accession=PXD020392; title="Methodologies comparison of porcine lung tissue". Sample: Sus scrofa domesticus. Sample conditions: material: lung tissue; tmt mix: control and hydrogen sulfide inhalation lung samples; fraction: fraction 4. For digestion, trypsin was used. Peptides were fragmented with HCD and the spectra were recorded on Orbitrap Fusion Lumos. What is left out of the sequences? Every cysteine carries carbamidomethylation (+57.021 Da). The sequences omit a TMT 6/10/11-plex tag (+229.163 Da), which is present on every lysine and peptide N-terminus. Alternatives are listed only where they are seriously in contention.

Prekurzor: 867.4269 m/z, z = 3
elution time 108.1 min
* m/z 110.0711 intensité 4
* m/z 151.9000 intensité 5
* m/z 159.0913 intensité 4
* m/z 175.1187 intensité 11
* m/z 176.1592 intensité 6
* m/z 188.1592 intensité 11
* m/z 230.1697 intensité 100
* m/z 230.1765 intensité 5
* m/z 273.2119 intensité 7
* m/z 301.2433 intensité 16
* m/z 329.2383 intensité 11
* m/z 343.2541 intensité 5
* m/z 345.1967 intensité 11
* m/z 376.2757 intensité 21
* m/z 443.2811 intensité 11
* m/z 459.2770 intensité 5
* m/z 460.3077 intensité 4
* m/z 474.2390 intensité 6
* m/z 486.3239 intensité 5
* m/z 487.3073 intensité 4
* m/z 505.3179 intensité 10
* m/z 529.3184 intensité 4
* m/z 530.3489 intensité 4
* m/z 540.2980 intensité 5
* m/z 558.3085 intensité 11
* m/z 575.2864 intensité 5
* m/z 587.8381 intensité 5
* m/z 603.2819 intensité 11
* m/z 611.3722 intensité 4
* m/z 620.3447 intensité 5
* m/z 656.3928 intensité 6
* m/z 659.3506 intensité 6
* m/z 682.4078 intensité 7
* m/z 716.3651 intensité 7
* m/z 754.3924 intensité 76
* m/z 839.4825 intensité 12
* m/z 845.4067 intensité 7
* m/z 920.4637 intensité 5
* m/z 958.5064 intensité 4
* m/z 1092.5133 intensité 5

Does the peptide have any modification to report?
The answer is yes: oxidation on M9.

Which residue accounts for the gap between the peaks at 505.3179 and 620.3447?
The residue matching the gap of 115.0268 is aspartate (D), residue mass 115.0269.

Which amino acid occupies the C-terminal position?
Lysine, written K.

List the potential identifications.
1. DEELEKDTM[+15.9949]DNWDEK | secure, 99%

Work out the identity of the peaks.
m/z 376.2757: y1
m/z 505.3179: y2
m/z 620.3447: y3
m/z 920.4637: y5
m/z 345.1967: b1
m/z 474.2390: b2
m/z 603.2819: b3
m/z 716.3651: b4
m/z 845.4067: b5
m/z 659.3506: b7(2+)
m/z 487.3073: y2-H2O
m/z 575.2864: a3
m/z 159.0913: imm(W)
m/z 230.1697: cleaved tag

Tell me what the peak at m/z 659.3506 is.
m/z 659.3506: b7(2+), the first 7 residues (DEELEKD), charge 2+.

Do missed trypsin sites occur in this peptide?
Uncut after K6; total 1.